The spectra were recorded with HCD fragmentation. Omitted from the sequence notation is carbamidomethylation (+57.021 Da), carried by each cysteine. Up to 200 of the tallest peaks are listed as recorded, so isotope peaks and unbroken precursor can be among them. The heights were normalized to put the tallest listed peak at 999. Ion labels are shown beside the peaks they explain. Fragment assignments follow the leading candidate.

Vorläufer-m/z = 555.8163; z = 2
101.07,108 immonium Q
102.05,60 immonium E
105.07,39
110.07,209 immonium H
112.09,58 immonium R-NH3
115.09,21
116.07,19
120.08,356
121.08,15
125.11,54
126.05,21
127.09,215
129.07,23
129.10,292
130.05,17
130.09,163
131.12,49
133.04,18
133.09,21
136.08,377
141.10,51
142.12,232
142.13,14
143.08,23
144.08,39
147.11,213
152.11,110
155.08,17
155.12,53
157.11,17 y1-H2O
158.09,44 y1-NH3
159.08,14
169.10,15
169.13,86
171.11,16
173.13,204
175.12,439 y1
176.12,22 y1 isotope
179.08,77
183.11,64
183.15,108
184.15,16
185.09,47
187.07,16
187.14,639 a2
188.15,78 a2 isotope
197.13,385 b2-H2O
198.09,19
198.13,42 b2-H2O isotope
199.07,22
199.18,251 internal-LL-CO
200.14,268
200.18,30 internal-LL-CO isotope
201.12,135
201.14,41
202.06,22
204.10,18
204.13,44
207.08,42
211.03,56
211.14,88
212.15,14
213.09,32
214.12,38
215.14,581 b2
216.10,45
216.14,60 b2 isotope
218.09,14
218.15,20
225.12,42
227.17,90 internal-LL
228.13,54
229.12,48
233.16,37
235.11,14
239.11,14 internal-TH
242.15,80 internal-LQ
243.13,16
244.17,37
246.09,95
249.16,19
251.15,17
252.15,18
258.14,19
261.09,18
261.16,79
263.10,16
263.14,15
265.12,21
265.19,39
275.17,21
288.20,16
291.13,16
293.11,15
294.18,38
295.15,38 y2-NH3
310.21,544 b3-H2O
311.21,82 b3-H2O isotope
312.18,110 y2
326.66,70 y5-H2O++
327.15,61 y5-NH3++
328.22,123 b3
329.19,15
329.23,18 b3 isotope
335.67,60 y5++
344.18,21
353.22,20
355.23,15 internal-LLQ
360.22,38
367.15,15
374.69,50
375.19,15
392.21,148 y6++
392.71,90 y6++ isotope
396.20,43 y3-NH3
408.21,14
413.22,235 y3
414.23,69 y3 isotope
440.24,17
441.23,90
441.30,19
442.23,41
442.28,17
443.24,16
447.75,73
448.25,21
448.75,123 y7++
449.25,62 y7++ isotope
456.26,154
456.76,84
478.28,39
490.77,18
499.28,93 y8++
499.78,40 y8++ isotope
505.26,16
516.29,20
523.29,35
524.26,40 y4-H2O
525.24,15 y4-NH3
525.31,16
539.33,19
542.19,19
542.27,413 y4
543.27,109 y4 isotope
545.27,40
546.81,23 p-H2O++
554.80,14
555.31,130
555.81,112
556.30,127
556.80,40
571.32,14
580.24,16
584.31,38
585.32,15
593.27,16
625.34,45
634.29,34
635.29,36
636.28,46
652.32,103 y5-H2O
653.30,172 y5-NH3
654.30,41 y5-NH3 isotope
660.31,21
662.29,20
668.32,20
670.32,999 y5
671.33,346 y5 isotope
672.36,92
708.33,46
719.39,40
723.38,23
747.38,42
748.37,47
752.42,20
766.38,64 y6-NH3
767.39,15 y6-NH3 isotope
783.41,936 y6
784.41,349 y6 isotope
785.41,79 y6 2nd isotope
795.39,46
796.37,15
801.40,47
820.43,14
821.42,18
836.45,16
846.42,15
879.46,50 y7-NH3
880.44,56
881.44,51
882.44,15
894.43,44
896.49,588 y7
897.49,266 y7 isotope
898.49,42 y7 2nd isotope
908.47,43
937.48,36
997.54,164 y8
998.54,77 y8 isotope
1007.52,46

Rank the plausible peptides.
{"LTLLQETHR": "99%"}

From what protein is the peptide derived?
Intron Large complex component GCFC2 (GCFC2, P16383), residues 279 to 287.

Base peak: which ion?
m/z 670.32 = y5; the last 5 residues (QETHR), charge 1+.

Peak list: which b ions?
b2 and b3.